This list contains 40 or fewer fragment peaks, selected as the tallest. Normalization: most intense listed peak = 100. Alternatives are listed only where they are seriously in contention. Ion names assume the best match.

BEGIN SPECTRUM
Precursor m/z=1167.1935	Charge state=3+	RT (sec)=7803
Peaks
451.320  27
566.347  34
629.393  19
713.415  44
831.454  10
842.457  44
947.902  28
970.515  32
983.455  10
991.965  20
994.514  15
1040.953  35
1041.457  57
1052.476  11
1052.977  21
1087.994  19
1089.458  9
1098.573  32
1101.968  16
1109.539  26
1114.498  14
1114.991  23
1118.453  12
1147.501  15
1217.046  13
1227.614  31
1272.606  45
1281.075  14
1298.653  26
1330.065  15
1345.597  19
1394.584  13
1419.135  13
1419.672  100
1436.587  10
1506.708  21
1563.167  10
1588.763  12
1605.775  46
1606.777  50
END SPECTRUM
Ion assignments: {"y1": 451.320, "y2": 566.347, "b4": 629.393, "y3": 713.415, "b6": 831.454, "y4": 842.457, "y13^2": 947.902, "y5": 970.515, "y15-98^2": 991.965, "b7": 994.514, "y15^2": 1040.953, "y15^2+i": 1041.457, "y6": 1098.573, "b8": 1109.539, "y16^2": 1114.498, "y16^2+i": 1114.991, "y7": 1227.614, "b9": 1272.606, "y8": 1298.653, "b10": 1419.672, "b11": 1506.708, "b12": 1605.775, "b12+i": 1606.777}
Ranking:
1. [TMTpro]-AGPVSDYDYFSVS[Phospho]GDQEAEQQEFDK[TMTpro]	98%
Mass error: -1.5 ppm
Matched intensity: 77%
Bond coverage: 16 of 24
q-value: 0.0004
Protein: MKIAA0429 protein (Mtss1, Q6ZQB7)
Residues: 538-562
Measured neutral mass: 3498.559 Da
Residues the ladder does not order: A1-V4, S5-D6, S13-E17

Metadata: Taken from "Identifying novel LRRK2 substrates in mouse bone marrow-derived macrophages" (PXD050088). Taxon: Mus musculus. Recorded for this sample: material: bone marrow-derived macrophages. Digested with trypsin. Acquisition details: instrument Orbitrap Eclipse, fragmentation CID.